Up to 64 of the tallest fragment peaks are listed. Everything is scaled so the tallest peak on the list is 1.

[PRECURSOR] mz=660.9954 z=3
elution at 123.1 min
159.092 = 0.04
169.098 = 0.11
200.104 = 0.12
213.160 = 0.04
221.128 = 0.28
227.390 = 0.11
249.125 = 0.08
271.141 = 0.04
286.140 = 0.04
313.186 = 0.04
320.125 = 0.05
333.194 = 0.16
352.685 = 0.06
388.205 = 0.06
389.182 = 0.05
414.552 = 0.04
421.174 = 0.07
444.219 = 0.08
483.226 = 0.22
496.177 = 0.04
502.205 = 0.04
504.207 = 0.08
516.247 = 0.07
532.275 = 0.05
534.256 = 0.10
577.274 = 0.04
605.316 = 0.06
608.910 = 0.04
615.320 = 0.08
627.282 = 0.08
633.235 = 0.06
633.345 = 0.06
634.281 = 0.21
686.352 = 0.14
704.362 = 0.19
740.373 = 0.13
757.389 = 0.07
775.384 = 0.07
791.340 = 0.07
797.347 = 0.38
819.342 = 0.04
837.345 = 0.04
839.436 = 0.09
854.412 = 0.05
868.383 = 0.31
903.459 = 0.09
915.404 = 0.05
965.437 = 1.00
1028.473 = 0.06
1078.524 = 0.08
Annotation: 333.194 y2, 634.281 y5, 797.347 y6, 868.383 y7, 965.437 y8, 483.226 y8 2+, 1078.524 y9, 249.125 b2, 421.174 b4, 534.256 b5, 704.362 b7, 903.459 b9, 444.219 y3-H2O, 516.247 b5-H2O, 615.320 b6-H2O, 686.352 b7-H2O, 757.389 b8-H2O, 221.128 a2, 169.098 internal PA, 200.104 internal AQ, 213.160 internal LV, 271.141 internal AAQ, 286.140 internal GDL, 313.186 internal AQL, 320.125 internal FGD, 389.182 internal PAYG, 504.207 internal PAYGD, 159.092 W immonium
First choice: TFGDLVAAQLPAYGDEWK (0.99)
Modified residues: none
Chemical formula: C92H133N21O28
Precursor mass error: +0.7 ppm
Intensity explained: 76%
Protein: Oligopeptide-binding protein AmiA (amiA, P18791)
Residues: 382-399
Protein's organism: Streptococcus pneumoniae
Measured neutral mass: 1979.964 Da
Order taken from the database: T1-F2, G3-D4, V6-A7, A8-Q9, G14-E16, W17-K18

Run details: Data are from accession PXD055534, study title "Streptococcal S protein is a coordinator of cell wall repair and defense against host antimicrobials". Organism(s): Streptococcus pneumoniae D39. Conditions of this sample: strain: D39; material: cell lysate; medium: C+Y medium; time: exponential phase (OD600 0.2); extract: GFP-Trap pull-down. Digestion was done with trypsin. Source instrument: Orbitrap Exploris 480.